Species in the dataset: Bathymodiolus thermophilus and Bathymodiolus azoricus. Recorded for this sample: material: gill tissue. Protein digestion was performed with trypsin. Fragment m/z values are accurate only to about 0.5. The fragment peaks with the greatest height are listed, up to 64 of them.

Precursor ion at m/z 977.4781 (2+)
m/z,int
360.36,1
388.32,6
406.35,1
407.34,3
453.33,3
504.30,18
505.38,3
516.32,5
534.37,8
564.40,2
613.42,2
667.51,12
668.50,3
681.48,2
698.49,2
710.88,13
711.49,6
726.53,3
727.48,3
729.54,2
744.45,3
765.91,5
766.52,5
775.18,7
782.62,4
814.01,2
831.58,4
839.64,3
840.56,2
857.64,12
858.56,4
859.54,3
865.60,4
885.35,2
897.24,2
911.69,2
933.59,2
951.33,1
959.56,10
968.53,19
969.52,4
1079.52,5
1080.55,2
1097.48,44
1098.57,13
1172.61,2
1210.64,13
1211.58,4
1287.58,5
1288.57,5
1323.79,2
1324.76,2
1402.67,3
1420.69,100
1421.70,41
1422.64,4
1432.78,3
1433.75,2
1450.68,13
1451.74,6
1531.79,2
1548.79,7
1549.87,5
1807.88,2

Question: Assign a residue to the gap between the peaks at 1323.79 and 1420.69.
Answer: A gap of 96.90 fits proline (P), residue mass 97.05.

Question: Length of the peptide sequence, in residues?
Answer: Length: 16 residues.

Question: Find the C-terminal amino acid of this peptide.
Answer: Lysine (K).

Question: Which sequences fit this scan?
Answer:
#1 EYLQPLIEGEDYPPYK | 99%

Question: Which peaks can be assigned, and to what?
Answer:
- y3, 407.34
- y4, 504.30
- y5, 667.51
- y9, 1097.48
- y10, 1210.64
- y11, 1323.79
- y12, 1420.69
- y12(2+), 710.88
- y13, 1548.79
- y14(2+), 831.58
- b4, 534.37
- b6, 744.45
- b7, 857.64
- b10, 1172.61
- b11, 1287.58
- b12, 1450.68
- y9-18, 1079.52
- y12-18, 1402.67
- y13-17, 1531.79
- y13-18(2+), 765.91
- b3-18, 388.32
- b4-18, 516.32
- b5-18, 613.42
- b6-18, 726.53
- b7-18, 839.64
- b12-18, 1432.78
- y4 isotope, 505.38
- y5 isotope, 668.50
- b7 isotope, 858.56
- y9 isotope, 1098.57
- y10 isotope, 1211.58
- b11 isotope, 1288.57
- y11 isotope, 1324.76
- y12 isotope, 1421.70
- b12 isotope, 1451.74
- y13 isotope, 1549.87

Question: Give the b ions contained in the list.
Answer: b4, b6, b7, b10, b11 and b12.

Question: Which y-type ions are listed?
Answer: y3, y4, y5, y9, y10, y11, y12, y13 and y14.

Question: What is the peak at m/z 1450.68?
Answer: The annotation at m/z 1450.68 is b12, which stands for the first 12 residues (EYLQPLIEGEDY), charge 1+.